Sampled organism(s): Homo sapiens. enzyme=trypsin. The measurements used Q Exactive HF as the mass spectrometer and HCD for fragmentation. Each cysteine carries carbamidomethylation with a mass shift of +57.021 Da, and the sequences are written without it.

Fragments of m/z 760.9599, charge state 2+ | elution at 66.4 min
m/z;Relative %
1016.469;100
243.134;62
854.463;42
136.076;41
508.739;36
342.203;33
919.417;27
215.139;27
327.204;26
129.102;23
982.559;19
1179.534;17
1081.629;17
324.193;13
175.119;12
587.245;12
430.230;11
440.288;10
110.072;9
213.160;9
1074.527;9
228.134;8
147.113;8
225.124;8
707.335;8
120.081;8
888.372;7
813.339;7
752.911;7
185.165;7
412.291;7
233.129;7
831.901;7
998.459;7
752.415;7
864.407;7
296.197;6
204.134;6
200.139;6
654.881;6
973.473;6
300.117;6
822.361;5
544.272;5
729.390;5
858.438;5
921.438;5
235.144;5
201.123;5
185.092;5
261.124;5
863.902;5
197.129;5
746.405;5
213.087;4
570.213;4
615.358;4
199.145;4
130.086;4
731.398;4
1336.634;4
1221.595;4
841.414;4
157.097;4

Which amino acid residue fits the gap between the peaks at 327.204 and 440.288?
The difference is 113.084, which corresponds to leucine or isoleucine (L/I), residue mass 113.084.

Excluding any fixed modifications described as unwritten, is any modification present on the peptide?
No, none to report.

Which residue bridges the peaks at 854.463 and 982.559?
Observed 128.096, residue mass 128.095, matched to lysine (K).

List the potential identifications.
VLNIVKPNIAHFR [firm]

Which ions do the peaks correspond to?
110.072: immonium H, 120.081: immonium F, 175.119: y1, 185.165: a2, 213.160: b2, 327.204: b3, 412.291: a4, 440.288: b4, 654.881: y11^2, 854.463: y7, 982.559: y8, 1081.629: y9